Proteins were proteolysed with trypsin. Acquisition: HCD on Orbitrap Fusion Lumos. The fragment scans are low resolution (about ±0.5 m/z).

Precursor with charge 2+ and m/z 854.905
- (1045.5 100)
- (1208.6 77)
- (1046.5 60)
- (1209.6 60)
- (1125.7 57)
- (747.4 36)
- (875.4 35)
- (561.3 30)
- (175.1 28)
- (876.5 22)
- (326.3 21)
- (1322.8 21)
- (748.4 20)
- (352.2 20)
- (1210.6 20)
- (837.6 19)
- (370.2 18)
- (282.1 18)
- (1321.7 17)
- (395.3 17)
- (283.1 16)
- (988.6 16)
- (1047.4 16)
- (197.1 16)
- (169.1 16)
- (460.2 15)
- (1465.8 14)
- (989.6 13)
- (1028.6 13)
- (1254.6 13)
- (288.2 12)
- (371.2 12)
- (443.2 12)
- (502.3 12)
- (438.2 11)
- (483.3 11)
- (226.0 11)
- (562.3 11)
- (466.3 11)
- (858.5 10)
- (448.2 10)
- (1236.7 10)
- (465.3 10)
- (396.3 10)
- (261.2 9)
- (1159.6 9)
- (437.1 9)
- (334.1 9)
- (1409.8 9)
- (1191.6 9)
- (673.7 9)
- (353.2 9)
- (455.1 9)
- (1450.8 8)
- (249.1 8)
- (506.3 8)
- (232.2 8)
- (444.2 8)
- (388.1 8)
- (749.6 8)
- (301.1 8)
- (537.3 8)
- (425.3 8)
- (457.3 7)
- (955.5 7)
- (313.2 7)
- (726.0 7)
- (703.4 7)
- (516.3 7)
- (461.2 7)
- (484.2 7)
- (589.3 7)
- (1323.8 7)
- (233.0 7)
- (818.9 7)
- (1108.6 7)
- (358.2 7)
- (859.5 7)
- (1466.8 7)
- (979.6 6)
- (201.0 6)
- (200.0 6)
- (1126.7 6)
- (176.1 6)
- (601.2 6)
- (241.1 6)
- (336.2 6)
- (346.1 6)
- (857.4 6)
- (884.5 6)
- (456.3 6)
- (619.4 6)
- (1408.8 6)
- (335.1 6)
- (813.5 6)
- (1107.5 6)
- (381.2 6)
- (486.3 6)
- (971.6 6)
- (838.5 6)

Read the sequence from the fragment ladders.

The precursor, m/z 854.905 with charge state 2+, has neutral mass 1707.795 Da.

y ladder from the C-terminus, baseline water + proton = 19.018:
y1 175.1: +156.1 = R
y2 232.2: +57.1 = G
y3 346.1: +113.9 = N
y4 460.2: +114.1 = N
y5 561.3: +101.1 = T
y6 747.4: +186.1 = W
y7 875.4: +128.0 = K/Q
y8 988.6: +113.2 = L/I
y9 1045.5: +56.9 = G
y10 1208.6: +163.1 = Y
y11 1321.7: +113.1 = L/I
y12 1408.8: +87.1 = S
y13 1465.8: +57.0 = G
MH+ exceeds the last y ion by 243.0, corresponding to possibly D + K/Q, or E + N, or G + W, or R + S

Series: b; read from: N-terminus; start: a proton (1.007):
b? 301.1: +300.1 = possibly H + Y, or N + W
b? 388.1: +87.0 = S

These steps get as far as [gap 243.0]GSLYGL(K/Q)WTNNGR, leaving the gaps open. L is written for L/I.

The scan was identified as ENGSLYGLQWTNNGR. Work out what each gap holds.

243.0: EN, 243.086 by calculation
Peptide mass: 1707.796 Da (calculated).

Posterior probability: 99%
What each peak is:
175.1,y1
226.0,b2-H2O
232.2,y2
301.1,b3
346.1,y3
370.2,b4-H2O
388.1,b4
438.2,y7++
443.2,y4-NH3
460.2,y4
483.3,b5-H2O
561.3,y5
562.3,y5 isotope
703.4,b7-H2O
747.4,y6
748.4,y6 isotope
857.4,y7-H2O
858.5,y7-NH3
859.5,y7-NH3 isotope
875.4,y7
876.5,y7 isotope
971.6,y8-NH3
988.6,y8
1028.6,y9-NH3
1045.5,y9
1046.5,y9 isotope
1191.6,y10-NH3
1208.6,y10
1209.6,y10 isotope
1321.7,y11
1408.8,y12
1465.8,y13
1466.8,y13 isotope